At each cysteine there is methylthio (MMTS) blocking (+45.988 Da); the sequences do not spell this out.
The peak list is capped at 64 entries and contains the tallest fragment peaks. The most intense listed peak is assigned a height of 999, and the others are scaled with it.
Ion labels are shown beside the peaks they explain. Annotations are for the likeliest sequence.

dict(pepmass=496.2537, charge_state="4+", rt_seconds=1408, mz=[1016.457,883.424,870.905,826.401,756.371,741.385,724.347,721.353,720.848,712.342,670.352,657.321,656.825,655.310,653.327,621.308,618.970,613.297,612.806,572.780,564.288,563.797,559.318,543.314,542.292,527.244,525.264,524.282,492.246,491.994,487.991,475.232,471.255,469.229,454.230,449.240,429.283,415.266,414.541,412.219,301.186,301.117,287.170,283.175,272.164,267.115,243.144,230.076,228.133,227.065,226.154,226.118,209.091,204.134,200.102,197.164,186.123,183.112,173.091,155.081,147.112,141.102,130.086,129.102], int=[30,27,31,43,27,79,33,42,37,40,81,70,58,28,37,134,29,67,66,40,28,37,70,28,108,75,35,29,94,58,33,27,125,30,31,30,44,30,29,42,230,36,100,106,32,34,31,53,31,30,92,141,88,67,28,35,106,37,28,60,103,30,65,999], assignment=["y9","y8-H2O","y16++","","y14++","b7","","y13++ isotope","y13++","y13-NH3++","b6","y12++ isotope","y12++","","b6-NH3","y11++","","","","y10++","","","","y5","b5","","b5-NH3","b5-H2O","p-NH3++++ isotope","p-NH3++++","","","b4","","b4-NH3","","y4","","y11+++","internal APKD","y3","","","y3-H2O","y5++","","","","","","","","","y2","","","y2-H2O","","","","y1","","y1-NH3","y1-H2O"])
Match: KLNDAQAPKDEDNNKPGK - 99%
Formula: C82H136N26O31; Monoisotopic mass: 1980.9865 Da; Error: -0.4 ppm; Intensity explained: 67%; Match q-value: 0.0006

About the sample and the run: Proteolytic enzyme: trypsin. For these spectra the fragmentation method was HCD.